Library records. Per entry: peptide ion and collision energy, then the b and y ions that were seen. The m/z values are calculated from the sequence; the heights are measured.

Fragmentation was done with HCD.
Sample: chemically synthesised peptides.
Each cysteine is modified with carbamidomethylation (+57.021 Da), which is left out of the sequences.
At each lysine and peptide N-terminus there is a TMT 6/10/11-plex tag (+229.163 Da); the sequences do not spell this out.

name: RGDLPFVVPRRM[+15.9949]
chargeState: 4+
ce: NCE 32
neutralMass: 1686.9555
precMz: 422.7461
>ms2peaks
(193.639 2) (b1++)
(279.664 100) (b3++)
(336.206 22) (b4++)
(339.860 4) (y8+++)
(384.732 9) (b5++)
(387.226 2) (y6++)
(456.277 2) (b10+++)
(458.266 51) (b6++)
(460.760 6) (y7++)
(507.800 43) (b7++)
(508.310 22) (b11+++)
(509.287 21) (y8++)
(557.335 9) (b8++)
(565.829 12) (y9++)
(575.308 1) (y4)
(915.525 5) (b6)

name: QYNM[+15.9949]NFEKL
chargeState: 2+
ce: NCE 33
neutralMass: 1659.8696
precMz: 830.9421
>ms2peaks
(358.229 100) (b1)
(489.360 62) (y2)
(521.292 37) (b2)
(618.402 20) (y3)
(635.335 28) (b3)
(765.395 23) (b8++)
(782.370 8) (b4)
(879.514 22) (y5)
(896.413 7) (b5)
(1026.549 5) (y6)
(1043.482 6) (b6)
(1140.592 8) (y7)
(1172.524 8) (b7)
(1303.655 12) (y8)

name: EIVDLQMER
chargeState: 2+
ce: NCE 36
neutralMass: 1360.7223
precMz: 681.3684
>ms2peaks
(175.119 100) (y1)
(304.162 5) (y2)
(359.213 45) (b1)
(435.202 4) (y3)
(472.297 20) (b2)
(571.365 14) (b3)
(676.345 70) (y5)
(686.392 86) (b4)
(791.372 6) (y6)
(799.476 16) (b5)
(890.440 7) (y7)
(927.535 18) (b6)
(1003.524 13) (y8)
(1058.575 4) (b7)
(1187.618 7) (b8)

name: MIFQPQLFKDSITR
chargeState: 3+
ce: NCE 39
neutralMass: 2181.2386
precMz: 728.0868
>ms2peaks
(175.119 48) (y1)
(276.167 8) (y2)
(361.211 68) (b1)
(474.295 67) (b2)
(474.787 4) (y6++)
(476.283 100) (y4)
(548.322 8) (y7++)
(591.310 9) (y5)
(604.864 7) (y8++)
(621.363 47) (b3)
(668.893 2) (y9++)
(717.419 47) (y10++)
(749.422 62) (b4)
(781.449 5) (y11++)
(796.475 2) (b9++)
(846.474 2) (b5)
(853.989 23) (b10++)
(854.983 18) (y12++)
(897.505 5) (b11++)
(911.525 11) (y13++)
(948.568 4) (y6)
(954.047 3) (b12++)
(974.533 6) (b6)
(1004.571 9) (b13++)
(1087.617 3) (b7)
(1095.636 7) (y7)
(1208.720 4) (y8)
(1234.686 2) (b8)
(1336.779 1) (y9)
(1433.831 10) (y10)

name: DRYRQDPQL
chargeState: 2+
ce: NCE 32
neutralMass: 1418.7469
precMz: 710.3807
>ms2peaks
(345.197 2) (b1)
(357.213 9) (y3)
(410.735 2) (b4++)
(474.764 2) (b5++)
(532.278 100) (b6++)
(538.286 5) (y8++)
(644.833 3) (b8++)
(1063.548 5) (b6)